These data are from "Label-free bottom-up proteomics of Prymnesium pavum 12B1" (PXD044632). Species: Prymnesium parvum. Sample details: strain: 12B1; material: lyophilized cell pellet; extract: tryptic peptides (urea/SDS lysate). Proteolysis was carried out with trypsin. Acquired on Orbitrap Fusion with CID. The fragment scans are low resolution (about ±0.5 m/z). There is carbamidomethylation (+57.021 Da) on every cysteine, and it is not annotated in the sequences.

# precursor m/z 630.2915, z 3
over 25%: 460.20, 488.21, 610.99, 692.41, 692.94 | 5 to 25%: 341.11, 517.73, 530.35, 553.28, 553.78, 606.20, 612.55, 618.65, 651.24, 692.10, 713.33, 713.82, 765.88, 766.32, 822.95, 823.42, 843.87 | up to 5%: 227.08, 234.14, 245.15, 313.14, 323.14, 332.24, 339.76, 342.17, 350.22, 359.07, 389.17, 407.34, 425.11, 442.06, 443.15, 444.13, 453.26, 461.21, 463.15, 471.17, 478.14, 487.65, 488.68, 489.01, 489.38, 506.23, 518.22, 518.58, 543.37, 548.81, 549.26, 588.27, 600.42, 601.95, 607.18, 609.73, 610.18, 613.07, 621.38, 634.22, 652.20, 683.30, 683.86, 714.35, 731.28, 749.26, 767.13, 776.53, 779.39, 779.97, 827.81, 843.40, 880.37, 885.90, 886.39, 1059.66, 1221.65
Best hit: EDNFYDAEQVRDFLK
Estimated probability: 0.99
Could also be: n/a
Formula: C84H121N21O29; Calculated monoisotopic mass: 1887.8639 Da; Share of listed intensity explained: 53%; Bond coverage: 8 of 14; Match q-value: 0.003; Source protein: Clathrin heavy chain (AB1Y20_005212, A0AB34J4Q6); Location: 151-165; Organism: Prymnesium parvum; Order not fixed by the main ion series: E1-D2, Q9-V10, R11-K15
Interpreted peaks: 692.41 [y11(2+)]; 610.99 [y10(2+)]; 488.21 [b4-H2O]; 341.11 [b3-H2O]; 606.20 [b10(2+)]; 553.28 [y9(2+)]; 765.88 [y12(2+)]; 822.95 [y13(2+)]; 517.73 [y8(2+)]; 651.24 [b5-H2O]; 601.95 [y10-H2O(2+)]; 453.26 [y7(2+)]; 683.30 [y11-H2O(2+)]; 652.20 [b5-H2O isotope]